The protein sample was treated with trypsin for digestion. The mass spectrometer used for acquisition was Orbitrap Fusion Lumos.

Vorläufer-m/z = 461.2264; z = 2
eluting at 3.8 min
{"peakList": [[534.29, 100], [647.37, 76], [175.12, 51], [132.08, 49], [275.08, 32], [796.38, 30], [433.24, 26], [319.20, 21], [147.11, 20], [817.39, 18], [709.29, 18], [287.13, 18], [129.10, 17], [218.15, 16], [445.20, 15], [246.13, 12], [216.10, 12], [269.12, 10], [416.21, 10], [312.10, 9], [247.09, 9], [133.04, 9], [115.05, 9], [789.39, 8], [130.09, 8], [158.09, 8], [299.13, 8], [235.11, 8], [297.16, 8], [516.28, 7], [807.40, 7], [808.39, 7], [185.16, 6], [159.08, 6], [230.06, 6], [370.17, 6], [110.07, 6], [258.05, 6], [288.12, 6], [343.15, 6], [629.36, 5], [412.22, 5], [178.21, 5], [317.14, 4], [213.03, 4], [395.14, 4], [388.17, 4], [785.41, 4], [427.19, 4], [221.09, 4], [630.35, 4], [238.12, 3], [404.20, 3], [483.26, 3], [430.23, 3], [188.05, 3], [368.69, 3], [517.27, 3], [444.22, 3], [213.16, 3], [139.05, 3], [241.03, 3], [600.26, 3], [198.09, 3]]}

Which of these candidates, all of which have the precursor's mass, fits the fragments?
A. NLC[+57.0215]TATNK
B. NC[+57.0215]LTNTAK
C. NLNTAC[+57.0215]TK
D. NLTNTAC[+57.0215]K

B, NC[+57.0215]LTNTAK. Matched fragment ions of the b and y series: 6 for A, 10 for B, 3 for C and 3 for D.

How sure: 99%
Annotated peaks: 129.10: y1-18, 130.09: y1-17, 133.04: immonium C(cam), 147.11: y1, 198.09: TN-18 internal, 216.10: TN internal, 218.15: y2, 247.09: a2, 258.05: b2-17, 269.12: NTA-18 internal, 275.08: b2, 287.13: NTA internal, 299.13: TNT-18 internal, 317.14: TNT internal, 319.20: y3, 388.17: b3, 404.20: y7^2+, 416.21: y4-17, 430.23: LTNT internal, 433.24: y4, 516.28: y5-18, 534.29: y5, 629.36: y6-18, 647.37: y6, 789.39: y7-18, 807.40: y7